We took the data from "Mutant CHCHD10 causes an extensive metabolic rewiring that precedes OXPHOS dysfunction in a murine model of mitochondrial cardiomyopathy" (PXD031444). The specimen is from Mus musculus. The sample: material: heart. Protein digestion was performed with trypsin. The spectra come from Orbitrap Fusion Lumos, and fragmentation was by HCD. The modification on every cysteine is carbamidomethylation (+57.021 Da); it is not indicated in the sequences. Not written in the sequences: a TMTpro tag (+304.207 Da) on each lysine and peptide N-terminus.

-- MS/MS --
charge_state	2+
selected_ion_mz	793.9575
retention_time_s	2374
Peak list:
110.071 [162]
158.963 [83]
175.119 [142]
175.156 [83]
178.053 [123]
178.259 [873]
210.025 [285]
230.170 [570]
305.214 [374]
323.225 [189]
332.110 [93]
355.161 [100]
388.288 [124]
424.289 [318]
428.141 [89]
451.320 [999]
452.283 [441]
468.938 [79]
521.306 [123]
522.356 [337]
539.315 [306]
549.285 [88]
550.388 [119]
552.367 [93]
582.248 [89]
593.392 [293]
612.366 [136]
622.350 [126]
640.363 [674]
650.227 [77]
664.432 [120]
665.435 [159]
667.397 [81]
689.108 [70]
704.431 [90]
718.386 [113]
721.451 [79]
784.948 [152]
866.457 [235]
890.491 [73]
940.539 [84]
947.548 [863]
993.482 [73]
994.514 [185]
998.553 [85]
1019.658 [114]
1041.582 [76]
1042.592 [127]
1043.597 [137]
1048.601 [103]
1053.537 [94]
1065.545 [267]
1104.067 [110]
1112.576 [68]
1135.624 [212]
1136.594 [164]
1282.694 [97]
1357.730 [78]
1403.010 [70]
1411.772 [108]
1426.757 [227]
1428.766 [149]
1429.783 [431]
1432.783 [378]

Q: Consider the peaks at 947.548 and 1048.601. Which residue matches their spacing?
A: Gap 101.053: threonine (T), residue mass 101.048.

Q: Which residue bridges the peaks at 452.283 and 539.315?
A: That is a gap of 87.032, so it matches serine (S) (residue mass 87.032).

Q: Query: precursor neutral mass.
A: Evaluating 2 × (m/z − 1.00728) gives 1585.900 Da.

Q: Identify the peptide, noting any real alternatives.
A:
* FSTPEQAAK, confident

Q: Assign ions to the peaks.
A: y1 = 451.320 | y6 = 947.548 | b3 = 640.363 | b1 = 452.283 | intact tag = 305.214 | y2 = 522.356 | a1 = 424.289 | b2 = 539.315 | y3 = 593.392 | b7 = 1065.545 | b5 = 866.457 | y8 = 1135.624 | b6 = 994.514 | b8 = 1136.594 | prec-H2O++ = 784.948 | a3 = 612.366 | b3-H2O = 622.350 | b2-H2O = 521.306 | y7 = 1048.601 | internal PEQ = 355.161 | y4-NH3 = 704.431 | y4 = 721.451

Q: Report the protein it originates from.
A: Heterogeneous nuclear ribonucleoprotein L (Hnrnpl, Q8R081), residues 482 to 490.

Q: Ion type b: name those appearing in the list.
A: b1, b2, b3, b5, b6, b7 and b8.